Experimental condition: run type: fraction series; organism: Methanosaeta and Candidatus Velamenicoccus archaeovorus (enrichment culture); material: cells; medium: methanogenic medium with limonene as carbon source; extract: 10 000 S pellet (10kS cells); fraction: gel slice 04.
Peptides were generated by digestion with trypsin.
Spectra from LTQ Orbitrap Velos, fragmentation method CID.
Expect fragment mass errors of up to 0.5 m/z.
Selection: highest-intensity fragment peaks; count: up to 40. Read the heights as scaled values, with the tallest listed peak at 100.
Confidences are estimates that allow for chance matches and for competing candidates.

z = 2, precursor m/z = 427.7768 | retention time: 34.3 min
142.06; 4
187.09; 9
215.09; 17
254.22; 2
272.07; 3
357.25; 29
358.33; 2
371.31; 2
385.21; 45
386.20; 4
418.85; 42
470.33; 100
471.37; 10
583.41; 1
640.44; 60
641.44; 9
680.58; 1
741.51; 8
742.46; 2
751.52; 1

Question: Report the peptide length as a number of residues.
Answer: The peptide is 8 residues long.

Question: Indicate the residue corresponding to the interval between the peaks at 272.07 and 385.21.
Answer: A gap of 113.14 fits leucine or isoleucine (L/I), residue mass 113.08.

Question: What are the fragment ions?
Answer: 470.33 is y4; 583.41 is y5; 640.44 is y6; 741.51 is y7; 215.09 is b2; 272.07 is b3; 385.21 is b4; 254.22 is b3-H2O; 187.09 is a2; 357.25 is a4; 418.85 is precursor-H2O++; 386.20 is b4 M+1; 471.37 is y4 M+1; 641.44 is y6 M+1; 742.46 is y7 M+1

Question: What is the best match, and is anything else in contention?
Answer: ITGIPVVR
ID confidence: almost certain

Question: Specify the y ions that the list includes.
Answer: y4, y5, y6 and y7.

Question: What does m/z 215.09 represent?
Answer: m/z 215.09 = b2; the first 2 residues (IT), charge 1+.